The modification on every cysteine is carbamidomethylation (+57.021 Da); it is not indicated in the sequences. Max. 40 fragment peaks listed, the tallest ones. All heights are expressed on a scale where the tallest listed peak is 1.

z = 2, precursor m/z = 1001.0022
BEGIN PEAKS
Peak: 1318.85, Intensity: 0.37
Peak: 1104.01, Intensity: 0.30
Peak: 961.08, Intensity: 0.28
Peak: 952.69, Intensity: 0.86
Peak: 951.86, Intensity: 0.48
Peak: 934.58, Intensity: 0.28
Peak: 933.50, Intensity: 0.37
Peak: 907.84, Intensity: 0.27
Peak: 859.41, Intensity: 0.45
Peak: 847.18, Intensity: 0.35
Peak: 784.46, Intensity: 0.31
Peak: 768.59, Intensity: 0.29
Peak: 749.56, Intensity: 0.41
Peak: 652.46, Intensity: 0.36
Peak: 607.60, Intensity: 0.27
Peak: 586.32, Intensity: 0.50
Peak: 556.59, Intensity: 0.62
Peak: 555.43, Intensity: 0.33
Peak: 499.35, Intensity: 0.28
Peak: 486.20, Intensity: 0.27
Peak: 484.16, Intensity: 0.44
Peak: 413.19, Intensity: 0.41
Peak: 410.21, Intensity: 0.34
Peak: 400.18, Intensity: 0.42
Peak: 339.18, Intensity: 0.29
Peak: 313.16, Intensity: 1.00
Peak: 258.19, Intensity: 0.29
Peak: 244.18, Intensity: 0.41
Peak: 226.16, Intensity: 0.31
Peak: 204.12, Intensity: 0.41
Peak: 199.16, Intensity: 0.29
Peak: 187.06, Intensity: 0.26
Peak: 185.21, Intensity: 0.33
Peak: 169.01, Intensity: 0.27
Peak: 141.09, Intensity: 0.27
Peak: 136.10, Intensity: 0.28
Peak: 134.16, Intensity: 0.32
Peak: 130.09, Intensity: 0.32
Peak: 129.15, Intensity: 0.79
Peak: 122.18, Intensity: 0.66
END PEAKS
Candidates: {"VSPSKSPSLSPSPPS[+79.9663]PLEK": "70%", "VSPSKSPSLS[+79.9663]PSPPSPLEK": "15%", "VSPSKSPS[+79.9663]LSPSPPSPLEK": "5%", "VSPSKSPSLSPS[+79.9663]PPSPLEK": "5%"}
These differ only in where the modification sits.
Species: Homo sapiens | Precursor neutral mass: 1999.990 Da
Annotated peaks, taking the likeliest candidate: y1-H2O (129.15) | b6 (586.32) | parent-H3PO4++ (951.86) | y9-H3PO4 (933.50) | y12 (1318.85) | y6-H3PO4 (652.46) | y7 (847.18) | y5-H3PO4 (555.43) | y2-H2O (258.19) | b5 (499.35) | y4 (486.20) | y17++ (907.84) | b2-H2O (169.01) | y11-H2O++ (607.60) | b2 (187.06)

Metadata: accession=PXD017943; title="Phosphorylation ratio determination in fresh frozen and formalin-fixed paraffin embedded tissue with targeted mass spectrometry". The sample originates from Homo sapiens. Sample conditions: material: formalin-fixed paraffin-embedded brain tissue; clinical group: normal brain. The experiment used Orbitrap Fusion Lumos as its mass spectrometer. Fragment m/z values are accurate only to about 0.5.